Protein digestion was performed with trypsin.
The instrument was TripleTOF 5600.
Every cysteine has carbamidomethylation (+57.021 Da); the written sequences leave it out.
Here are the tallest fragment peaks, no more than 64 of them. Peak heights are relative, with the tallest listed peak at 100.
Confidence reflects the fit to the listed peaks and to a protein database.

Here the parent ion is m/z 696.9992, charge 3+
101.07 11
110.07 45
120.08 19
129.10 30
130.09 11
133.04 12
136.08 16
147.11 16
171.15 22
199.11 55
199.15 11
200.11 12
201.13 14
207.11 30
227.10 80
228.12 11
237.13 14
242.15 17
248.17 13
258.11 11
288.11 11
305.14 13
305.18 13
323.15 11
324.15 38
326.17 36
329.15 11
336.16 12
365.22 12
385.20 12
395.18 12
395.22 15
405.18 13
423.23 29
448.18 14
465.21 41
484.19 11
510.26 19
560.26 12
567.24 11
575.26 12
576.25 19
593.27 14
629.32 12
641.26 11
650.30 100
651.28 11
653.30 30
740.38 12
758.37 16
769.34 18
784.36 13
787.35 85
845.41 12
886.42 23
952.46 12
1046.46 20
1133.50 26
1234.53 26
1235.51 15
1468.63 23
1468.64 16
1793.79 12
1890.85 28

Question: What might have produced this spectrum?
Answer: VVPPEVSFTSCVHGQCGTK
Certainty: near certain

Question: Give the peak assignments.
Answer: {"147.11": "y1", "305.18": "y3", "465.21": "y4", "593.27": "y5", "650.30": "y6", "787.35": "y7", "886.42": "y8", "1046.46": "y9", "1133.50": "y10", "567.24": "y10(2+)", "1234.53": "y11", "1468.63": "y13", "784.36": "y14(2+)", "1793.79": "y16", "1890.85": "y17", "199.15": "b2", "129.10": "y1-18", "130.09": "y1-17", "448.18": "y4-17", "575.26": "y5-18", "576.25": "y5-17", "769.34": "y7-18", "171.15": "a2", "199.11": "int. PE-28", "227.10": "int. PE", "323.15": "int. HGQ", "324.15": "int. PPE", "326.17": "int. PEV", "336.16": "int. SFT", "423.23": "int. VPPE", "510.26": "int. PPEVS", "101.07": "immonium Q", "110.07": "immonium H", "120.08": "immonium F", "133.04": "immonium C(cam)"}